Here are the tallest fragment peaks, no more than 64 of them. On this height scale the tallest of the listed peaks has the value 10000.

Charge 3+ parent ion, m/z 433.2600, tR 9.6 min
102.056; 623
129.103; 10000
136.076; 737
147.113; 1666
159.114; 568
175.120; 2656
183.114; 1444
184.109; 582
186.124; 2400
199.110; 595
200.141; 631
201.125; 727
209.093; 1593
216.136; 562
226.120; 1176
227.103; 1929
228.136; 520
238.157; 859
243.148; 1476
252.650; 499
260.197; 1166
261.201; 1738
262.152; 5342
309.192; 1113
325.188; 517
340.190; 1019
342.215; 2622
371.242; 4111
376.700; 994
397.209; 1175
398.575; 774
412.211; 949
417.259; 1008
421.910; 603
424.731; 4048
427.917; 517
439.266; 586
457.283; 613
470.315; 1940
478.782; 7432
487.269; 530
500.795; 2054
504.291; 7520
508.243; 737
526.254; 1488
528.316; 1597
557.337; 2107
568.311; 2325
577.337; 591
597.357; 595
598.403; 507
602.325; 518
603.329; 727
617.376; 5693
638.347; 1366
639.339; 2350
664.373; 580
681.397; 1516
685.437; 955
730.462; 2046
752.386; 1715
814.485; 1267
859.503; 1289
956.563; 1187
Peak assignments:
* 102.056 = immonium E
* 175.120 = y1
* 226.120 = b2-NH3
* 243.148 = b2
* 252.650 = y4²⁺
* 309.192 = y5²⁺
* 325.188 = b3-NH3
* 340.190 = int. PEI
* 342.215 = b3
* 417.259 = y3
* 439.266 = b4
* 478.782 = y8²⁺
* 487.269 = y4-NH3
* 504.291 = y4
* 528.316 = y9²⁺
* 568.311 = b5
* 617.376 = y5
* 664.373 = b6-NH3
* 681.397 = b6
* 730.462 = y6
* 859.503 = y7
* 956.563 = y8
Peptide: NKVPEILSNKR
Est. probability: 0.99
Theoretical neutral mass: 1296.7514 Da | Error: +5.2 ppm | Explained intensity: 41% | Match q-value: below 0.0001 | Source protein: ATP-dependent Clp protease ATP-binding subunit signature (DEACI_0692, A0A8S0VVS2) | Location: 237-247 | Stretches of unproven order: N1-K2, N9-K10
Likely also present: GKISVESKVPVR/3 at m/z 433.60, with b2 186.124, y3 371.242, y4 470.315, y5 598.403, y6 685.437, y7 814.485

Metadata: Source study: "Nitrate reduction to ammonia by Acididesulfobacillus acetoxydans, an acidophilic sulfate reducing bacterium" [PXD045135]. Organism: Acididesulfobacillus acetoxydans. Digestion: trypsin. The instrument was Orbitrap Exploris 480, and the fragmentation method was HCD.